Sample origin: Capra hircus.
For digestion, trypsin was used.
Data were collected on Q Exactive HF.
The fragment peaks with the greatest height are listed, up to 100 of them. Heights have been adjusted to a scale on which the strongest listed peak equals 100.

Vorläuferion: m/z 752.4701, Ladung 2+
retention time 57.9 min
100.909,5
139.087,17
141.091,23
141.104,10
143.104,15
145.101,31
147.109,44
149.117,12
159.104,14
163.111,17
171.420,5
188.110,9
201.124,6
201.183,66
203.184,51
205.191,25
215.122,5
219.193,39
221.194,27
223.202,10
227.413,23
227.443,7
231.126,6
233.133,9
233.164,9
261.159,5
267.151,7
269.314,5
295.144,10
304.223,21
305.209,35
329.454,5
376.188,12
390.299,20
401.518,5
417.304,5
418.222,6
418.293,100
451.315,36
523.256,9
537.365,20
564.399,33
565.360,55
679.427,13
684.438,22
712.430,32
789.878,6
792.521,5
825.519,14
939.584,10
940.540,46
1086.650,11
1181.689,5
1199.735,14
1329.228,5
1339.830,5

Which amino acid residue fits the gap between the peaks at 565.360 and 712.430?
The gap comes to 147.070. The residue that fits is phenylalanine (F), residue mass 147.068.

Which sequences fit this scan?
[iTRAQ8plex]-LFFLDLK[iTRAQ8plex]
Estimated probability: 0.99

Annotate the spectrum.
intact tag	305.209
internal-FLD	376.188
a1	390.299
b1	418.293
y1	451.315
internal-FFLD	523.256
a2	537.365
y2	564.399
b2	565.360
y3	679.427
a3	684.438
b3	712.430
y4	792.521
b4	825.519
y5	939.584
b5	940.540
y6	1086.650

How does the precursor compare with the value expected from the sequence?
The computed m/z is 752.4734; the error is therefore -4.4 ppm.

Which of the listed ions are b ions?
b1, b2, b3, b4 and b5.

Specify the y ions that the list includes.
y1, y2, y3, y4, y5 and y6.

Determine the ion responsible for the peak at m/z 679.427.
The identity of the m/z 679.427 peak is y3: the last 3 residues (DLK), charge 1+.